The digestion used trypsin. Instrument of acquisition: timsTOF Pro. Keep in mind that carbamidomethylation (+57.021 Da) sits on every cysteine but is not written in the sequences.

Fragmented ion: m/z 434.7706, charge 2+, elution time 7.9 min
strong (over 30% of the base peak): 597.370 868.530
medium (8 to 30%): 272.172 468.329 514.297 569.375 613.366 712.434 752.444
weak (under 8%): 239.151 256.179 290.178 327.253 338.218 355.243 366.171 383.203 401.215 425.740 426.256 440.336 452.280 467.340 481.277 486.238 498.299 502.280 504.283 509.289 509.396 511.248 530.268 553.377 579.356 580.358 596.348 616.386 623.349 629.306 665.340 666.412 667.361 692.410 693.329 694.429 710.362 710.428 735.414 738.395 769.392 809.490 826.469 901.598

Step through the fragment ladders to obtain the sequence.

Precursor: m/z 434.7706; charge: 2+; neutral mass: 867.527 Da.

With water plus a proton (19.018) as the starting point, the y ladder from the C-terminus reads:
y2 272.172: +253.154 = possibly P + R (order not shown)
y3 401.215: +129.043 = E
y4 514.297: +113.082 = L/I
y5 613.366: +99.069 = V
MH+ minus the last y ion: 255.17 = possibly R + V (order not shown)

Starting from a proton (1.007), the b series reads from the N-terminus:
b2 256.179: +255.172 = possibly R + V (order not shown)
b3 355.243: +99.064 = V
b4 468.329: +113.086 = L/I
b5 597.370: +129.041 = E
b6 694.429: +97.059 = P
End of the b ladder to MH+ - H2O: 156.09 = R

These singly charged ions give only part of the sequence: (255.172 Da)VLEPR. L is written for L/I.

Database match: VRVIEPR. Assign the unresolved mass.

255.172 = VR (calculated 255.170)
Its calculated mass is 867.529 Da, and the precursor gives 867.527.

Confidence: near certain
Interpreted peaks: {"y2": 272.172, "y3": 401.215, "y4": 514.297, "y5": 613.366, "b2": 256.179, "b3": 355.243, "b4": 468.329, "b5": 597.370, "b6": 694.429, "y3-H2O": 383.203, "y5-NH3": 596.348, "y6-NH3": 752.444, "b2-NH3": 239.151, "b3-NH3": 338.218, "b5-H2O": 579.356, "a3": 327.253, "a4": 440.336, "a5": 569.375, "precursor-NH3++": 426.256, "precursor": 868.530}